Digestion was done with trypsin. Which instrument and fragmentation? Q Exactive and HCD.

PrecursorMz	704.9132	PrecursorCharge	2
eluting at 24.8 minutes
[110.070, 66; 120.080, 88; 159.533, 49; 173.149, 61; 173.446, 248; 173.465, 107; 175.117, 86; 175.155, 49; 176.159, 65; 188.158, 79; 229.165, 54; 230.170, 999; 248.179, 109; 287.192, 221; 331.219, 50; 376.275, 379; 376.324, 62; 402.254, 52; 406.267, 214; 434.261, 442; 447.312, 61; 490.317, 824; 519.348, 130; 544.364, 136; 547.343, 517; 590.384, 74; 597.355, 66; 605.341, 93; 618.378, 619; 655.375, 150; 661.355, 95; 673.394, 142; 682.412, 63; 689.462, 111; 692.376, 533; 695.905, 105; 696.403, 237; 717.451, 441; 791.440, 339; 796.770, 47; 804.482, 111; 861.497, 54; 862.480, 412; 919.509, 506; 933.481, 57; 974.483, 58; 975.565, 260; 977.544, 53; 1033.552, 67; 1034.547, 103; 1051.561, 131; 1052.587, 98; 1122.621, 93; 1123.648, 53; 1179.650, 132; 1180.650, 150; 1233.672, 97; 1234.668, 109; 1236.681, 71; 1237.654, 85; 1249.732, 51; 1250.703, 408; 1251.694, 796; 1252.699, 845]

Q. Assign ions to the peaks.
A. y1 376.28; y2 490.32; y3 605.34; y4 692.38; y5 791.44; y6 862.48; y7 975.57; y8 1122.62; b1 287.19; b2 434.26; b3 547.34; b4 618.38; b5 717.45; b6 804.48; b7 919.51; b8 1033.55; a2 406.27; a3 519.35; a4 590.38; prec-H2O++ 695.91; prec-NH3++ 696.40; F immonium 120.08; intact tag 230.17

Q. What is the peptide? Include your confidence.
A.
#1 [TMT6plex]-GFLAVSDNK[TMT6plex] (secure, 99%)